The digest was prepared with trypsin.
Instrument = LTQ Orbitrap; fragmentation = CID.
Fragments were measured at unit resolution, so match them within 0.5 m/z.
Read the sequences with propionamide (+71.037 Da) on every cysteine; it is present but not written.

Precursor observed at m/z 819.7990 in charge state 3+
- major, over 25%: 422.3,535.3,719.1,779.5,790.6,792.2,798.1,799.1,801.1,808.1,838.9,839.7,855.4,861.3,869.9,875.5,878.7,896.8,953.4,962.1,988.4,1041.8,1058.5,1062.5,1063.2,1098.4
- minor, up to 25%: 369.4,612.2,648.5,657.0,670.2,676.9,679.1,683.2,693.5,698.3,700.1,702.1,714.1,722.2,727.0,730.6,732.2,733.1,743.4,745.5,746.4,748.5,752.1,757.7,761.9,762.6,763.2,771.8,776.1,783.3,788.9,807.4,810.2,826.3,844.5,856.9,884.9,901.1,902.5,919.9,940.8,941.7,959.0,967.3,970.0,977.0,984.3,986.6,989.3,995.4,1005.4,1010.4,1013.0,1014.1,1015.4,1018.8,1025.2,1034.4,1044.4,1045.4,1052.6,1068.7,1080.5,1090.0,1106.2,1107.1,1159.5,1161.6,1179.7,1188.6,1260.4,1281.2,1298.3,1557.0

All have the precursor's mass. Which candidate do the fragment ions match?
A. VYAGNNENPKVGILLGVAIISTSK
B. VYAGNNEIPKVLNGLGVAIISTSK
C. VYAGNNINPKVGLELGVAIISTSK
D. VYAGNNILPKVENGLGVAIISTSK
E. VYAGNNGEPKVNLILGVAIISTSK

(B)
Tally of matched b and y ions: 21 for A, 23 for B, 19 for C, 21 for D and 19 for E.

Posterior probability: 99%
Identified fragments:
  422.3 y4
  535.3 y5
  648.5 y6
  719.1 y7
  792.2 b15²⁺
  799.1 y16²⁺
  855.4 y17²⁺
  861.3 b8
  869.9 b17²⁺
  875.5 y9
  962.1 b19²⁺
  977.0 y19²⁺
  988.4 y10
  989.3 y10 isotope
  1018.8 b20²⁺
  1034.4 y20²⁺
  1045.4 y11
  1062.5 y21²⁺ or b21²⁺
  1098.4 y22²⁺
  1159.5 y12
  1179.7 y23²⁺